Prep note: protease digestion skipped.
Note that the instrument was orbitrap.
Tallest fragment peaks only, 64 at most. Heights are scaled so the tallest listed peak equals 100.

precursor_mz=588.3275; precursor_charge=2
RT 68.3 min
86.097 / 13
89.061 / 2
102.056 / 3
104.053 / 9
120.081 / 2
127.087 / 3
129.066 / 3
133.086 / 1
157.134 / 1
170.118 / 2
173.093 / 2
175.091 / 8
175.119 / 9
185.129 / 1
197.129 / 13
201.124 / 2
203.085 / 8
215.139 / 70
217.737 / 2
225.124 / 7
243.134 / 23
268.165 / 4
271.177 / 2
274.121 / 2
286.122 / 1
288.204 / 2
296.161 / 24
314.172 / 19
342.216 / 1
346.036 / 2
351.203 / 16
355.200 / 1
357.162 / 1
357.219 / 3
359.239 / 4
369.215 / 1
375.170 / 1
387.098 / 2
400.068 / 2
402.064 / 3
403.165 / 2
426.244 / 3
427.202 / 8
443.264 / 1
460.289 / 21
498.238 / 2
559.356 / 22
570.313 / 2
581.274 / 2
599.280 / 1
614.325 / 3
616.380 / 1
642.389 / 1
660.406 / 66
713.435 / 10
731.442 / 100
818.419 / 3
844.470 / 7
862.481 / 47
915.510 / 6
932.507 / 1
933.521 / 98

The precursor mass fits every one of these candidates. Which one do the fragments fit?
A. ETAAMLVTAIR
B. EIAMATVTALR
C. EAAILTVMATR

B fits best. A count of matched b and y ions gives 5 for A, 11 for B and 1 for C.

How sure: near certain, 99%
Marked peaks:
mz,ion
731.44,y7
933.52,y9
215.14,a2
660.41,y6
862.48,y8
296.16,b3-18
243.13,b2
559.36,y5
460.29,y4
314.17,b3
86.10,immonium L/I
713.44,y7-18
175.12,y1
104.05,immonium M
203.09,internal AM
427.20,b4-18
175.09,internal AM-28
225.12,b2-18
844.47,y8-18
915.51,y9-18
359.24,y3
357.22,y7-18(2+)
102.06,a1
288.20,y2
173.09,internal AT
201.12,internal TV
274.12,internal AMA
498.24,b5-18
271.18,y2-17
443.26,y4-17
642.39,y6-18
157.13,internal IA-28
375.17,internal AMAT
185.13,internal IA
342.22,y3-17